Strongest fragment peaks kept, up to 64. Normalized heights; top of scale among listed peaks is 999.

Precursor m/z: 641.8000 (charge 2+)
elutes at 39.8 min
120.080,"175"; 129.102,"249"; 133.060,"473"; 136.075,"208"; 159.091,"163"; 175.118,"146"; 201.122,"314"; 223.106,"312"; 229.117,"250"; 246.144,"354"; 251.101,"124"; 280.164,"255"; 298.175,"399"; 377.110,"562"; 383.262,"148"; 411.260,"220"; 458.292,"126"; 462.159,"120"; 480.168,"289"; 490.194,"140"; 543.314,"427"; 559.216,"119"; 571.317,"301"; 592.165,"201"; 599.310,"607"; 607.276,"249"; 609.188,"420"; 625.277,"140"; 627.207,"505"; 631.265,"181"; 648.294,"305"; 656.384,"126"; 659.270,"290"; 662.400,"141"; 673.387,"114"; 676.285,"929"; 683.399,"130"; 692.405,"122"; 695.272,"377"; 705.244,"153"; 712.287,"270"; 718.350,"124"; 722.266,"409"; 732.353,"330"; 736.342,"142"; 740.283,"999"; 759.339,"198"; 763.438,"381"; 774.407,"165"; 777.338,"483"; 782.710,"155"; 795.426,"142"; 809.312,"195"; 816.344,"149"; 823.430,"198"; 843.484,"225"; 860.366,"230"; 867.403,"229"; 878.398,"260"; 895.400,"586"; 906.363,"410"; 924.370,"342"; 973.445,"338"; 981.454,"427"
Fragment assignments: 133.060 -> y1 +N, 246.144 -> y2 +L, 543.314 -> y5 +PSI, 656.384 -> y6 +L, 251.101 -> b2 +SY, 480.168 -> b4 +ND, 627.207 -> b5 +M[+15.9949], 740.283 -> b6 +L, 924.370 -> b8 +PS, 229.117 -> y2-NH3, 462.159 -> b4-H2O, 609.188 -> b5-H2O, 676.285 -> b6-CH4SO, 906.363 -> b8-H2O, 223.106 -> a2, 712.287 -> a6, 280.164 -> int(LPS-H2O), 298.175 -> int(LPS), 377.110 -> int(NDM[+15.9949]), 411.260 -> int(LPSI), 490.194 -> int(NDM[+15.9949]L), 136.075 -> immonium Y
Best hit: SYNDM[+15.9949]LPSILN - 99%
Modified residues: oxidation on M5; Molecular formula: C55H87N13O20S; Theoretical neutral mass: 1281.5911 Da; Source protein: Nascent polypeptide-associated complex subunit beta (PPAR00522_LOCUS12989, A0A6U0WIK2); Location: 92-102; Cleavage: one end was not made by the enzyme

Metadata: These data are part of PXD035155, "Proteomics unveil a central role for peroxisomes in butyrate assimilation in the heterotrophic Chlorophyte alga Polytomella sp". Organism(s): Polytomella sp. SAG 198.80. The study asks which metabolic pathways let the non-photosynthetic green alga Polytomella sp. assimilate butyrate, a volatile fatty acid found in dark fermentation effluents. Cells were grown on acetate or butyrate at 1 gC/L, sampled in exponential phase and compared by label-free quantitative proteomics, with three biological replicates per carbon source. Protein cleavage by trypsin. Analysis was carried out on Q Exactive HF.